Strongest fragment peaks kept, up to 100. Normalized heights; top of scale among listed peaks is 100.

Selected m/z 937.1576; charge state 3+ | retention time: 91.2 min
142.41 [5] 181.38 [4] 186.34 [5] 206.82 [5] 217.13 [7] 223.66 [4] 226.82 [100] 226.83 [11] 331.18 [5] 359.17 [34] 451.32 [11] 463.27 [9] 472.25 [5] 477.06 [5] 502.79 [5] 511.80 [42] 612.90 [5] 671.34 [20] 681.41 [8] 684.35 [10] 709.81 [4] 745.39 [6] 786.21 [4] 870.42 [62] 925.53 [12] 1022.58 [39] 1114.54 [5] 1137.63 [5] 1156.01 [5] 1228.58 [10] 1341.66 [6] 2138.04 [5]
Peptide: [TMTpro]-SYEGEPFNIIFADPPFTEK[TMTpro] - firm, 99%
Modified residues: a TMTpro tag on the N-terminus and a TMTpro tag on K19
Molecular formula: C120[13C]14H195N23[15N]4O38
Mass error: +0.1 ppm
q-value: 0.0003
Taxon: Bdellovibrio bacteriovorus
Neutral mass: 2808.451 Da
Order not shown by the fragments: S1-E3, G4-E5, P6-F7, I10-D13, P15-F16, T17-E18
Annotation: y1 (451.32), y3 (681.41), y5 (925.53), y5 2+ (463.27), y6 (1022.58), y6 2+ (511.80), b3 (684.35), b5 (870.42), b7 (1114.54), b8 (1228.58), b9 (1341.66), y6-H2O 2+ (502.79), internal-PFN (359.17), internal-PFNI (472.25)

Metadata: Sample from Bdellovibrio bacteriovorus HD100. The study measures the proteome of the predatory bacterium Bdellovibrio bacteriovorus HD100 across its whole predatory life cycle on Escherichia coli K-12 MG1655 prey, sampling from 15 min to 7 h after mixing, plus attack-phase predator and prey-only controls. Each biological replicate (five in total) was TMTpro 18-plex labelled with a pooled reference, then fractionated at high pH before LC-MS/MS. Sample conditions: strain: HD100 and K-12 MG1655; material: cell pellet; genotype: wild type; medium: Ca/HEPES buffer. Proteins were subjected to digestion with trypsin. Source instrument: Orbitrap Fusion Lumos.